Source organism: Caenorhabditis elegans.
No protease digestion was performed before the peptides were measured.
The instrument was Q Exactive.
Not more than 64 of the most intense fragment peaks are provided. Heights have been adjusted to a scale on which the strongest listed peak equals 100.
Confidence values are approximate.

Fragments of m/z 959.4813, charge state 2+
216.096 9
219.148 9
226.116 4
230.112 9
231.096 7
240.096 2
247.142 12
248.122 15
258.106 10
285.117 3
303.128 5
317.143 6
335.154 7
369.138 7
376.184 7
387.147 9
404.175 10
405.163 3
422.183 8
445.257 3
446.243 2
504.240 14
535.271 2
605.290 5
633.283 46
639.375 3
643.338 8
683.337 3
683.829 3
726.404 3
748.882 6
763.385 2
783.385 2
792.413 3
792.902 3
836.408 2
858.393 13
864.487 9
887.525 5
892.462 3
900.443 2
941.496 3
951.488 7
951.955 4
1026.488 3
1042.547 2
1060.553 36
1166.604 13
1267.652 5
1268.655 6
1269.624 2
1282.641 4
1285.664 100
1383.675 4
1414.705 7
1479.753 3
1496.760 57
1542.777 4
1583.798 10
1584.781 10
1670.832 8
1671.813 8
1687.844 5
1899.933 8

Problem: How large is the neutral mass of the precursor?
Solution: Neutral mass = 2 × (m/z − 1.00728) = 1916.948 Da.

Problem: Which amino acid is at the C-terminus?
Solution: Threonine, T.

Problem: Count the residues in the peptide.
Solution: The peptide has 17 residues.

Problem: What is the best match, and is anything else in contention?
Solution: FVEQEPQPAKQTISSQT
Est. probability: 0.99

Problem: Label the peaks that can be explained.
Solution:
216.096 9 internal SQ
219.148 9 a2
226.116 4 internal PQ
230.112 9 y2-H2O
231.096 7 y2-NH3
240.096 2 internal EQ-H2O
247.142 12 b2
248.122 15 y2
258.106 10 internal EQ
285.117 3 internal SSQ-H2O
303.128 5 internal SSQ
317.143 6 y3-H2O
335.154 7 y3
369.138 7 internal EQE-H2O
376.184 7 b3
387.147 9 internal EQE
404.175 10 y4-H2O
405.163 3 y4-NH3
422.183 8 y4
445.257 3 ?
446.243 2 ?
504.240 14 b4
535.271 2 y5
605.290 5 a5
633.283 46 b5
639.375 3 internal PAKQTI
643.338 8 y12++
683.337 3 b12-H2O++
683.829 3 b12-NH3++
726.404 3 ?
748.882 6 b13++
763.385 2 y14-NH3++
783.385 2 b14-H2O++
792.413 3 b14++
792.902 3 ?
836.408 2 y15++
858.393 13 b7
864.487 9 ?
887.525 5 ?
892.462 3 y8
900.443 2 ?
941.496 3 ?
951.488 7 ?
951.955 4 ?
1026.488 3 b9
1042.547 2 y10-H2O
1060.553 36 y10
1166.604 13 ?
1267.652 5 y12-H2O
1268.655 6 y12-NH3
1269.624 2 ?
1282.641 4 b11
1285.664 100 y12
1383.675 4 b12
1414.705 7 y13
1479.753 3 b13-NH3
1496.760 57 b13
1542.777 4 y14
1583.798 10 b14
1584.781 10 ?
1670.832 8 b15
1671.813 8 y15
1687.844 5 ?
1899.933 8 ?

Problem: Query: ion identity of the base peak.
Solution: The identity of the m/z 1285.664 peak is y12: the last 12 residues (PQPAKQTISSQT), charge 1+.

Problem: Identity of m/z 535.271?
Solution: m/z 535.271 is assigned as y5, that is, the last 5 residues (ISSQT), charge 1+.

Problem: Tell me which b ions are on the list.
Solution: b2, b3, b4, b5, b7, b9, b11, b12, b13, b14 and b15.

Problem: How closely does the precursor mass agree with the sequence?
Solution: The error is 0.0 ppm, given a calculated m/z of 959.4813.